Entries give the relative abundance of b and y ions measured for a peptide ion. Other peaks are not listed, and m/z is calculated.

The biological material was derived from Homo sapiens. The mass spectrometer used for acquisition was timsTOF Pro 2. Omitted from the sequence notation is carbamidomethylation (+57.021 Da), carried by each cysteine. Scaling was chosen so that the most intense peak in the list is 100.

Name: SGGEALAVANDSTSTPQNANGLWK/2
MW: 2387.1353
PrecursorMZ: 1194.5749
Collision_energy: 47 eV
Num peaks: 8
333.192 96 y2
503.298 64 y4
586.283 62 b7
685.352 100 b8
756.389 43 b9
870.432 66 b10
1027.532 48 y9
1316.659 38 y12

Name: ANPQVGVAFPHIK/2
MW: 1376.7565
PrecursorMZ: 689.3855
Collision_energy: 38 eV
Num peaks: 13
283.140 39 b3
397.256 4 y3
411.199 70 b4
494.309 54 y4
510.267 37 b5
641.377 47 y5
712.414 34 y6
737.394 40 b8
811.482 66 y7
868.504 100 y8
967.572 51 y9
1095.631 26 y10
1231.658 36 b12

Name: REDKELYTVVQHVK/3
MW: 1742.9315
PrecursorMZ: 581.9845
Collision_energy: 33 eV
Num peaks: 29
246.181 22 y2
329.661 40 b5^2
383.240 35 y3
386.203 26 b6^2
401.178 59 b3
467.735 25 b7^2
487.277 24 y8^2
511.299 21 y4
518.259 31 b8^2
529.273 25 b4
543.819 34 y9^2
567.793 27 b9^2
608.340 11 y10^2
610.367 39 y5
658.315 47 b5
672.388 27 y11^2
681.357 37 b11^2
709.436 85 y6
749.886 24 b12^2
771.400 37 b6
799.420 21 b13^2
810.483 100 y7
934.463 33 b7
973.547 16 y8
1035.510 20 b8
1086.631 28 y9
1134.579 22 b9
1233.647 6 b10
1361.706 13 b11

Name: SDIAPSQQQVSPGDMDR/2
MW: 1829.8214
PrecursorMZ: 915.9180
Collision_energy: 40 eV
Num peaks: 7
387.187 100 b4
690.288 63 y6
777.320 77 y7
827.389 46 b8
876.388 96 y8
1004.447 60 y9
1132.505 41 y10

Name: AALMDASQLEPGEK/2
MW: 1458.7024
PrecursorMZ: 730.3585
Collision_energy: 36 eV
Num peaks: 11
256.166 41 b3
276.155 41 y2
430.230 100 y4
502.233 40 b5
573.270 40 b6
672.356 80 y6
788.361 35 b8
887.447 48 y8
958.484 46 y9
1073.511 55 y10
1204.551 43 y11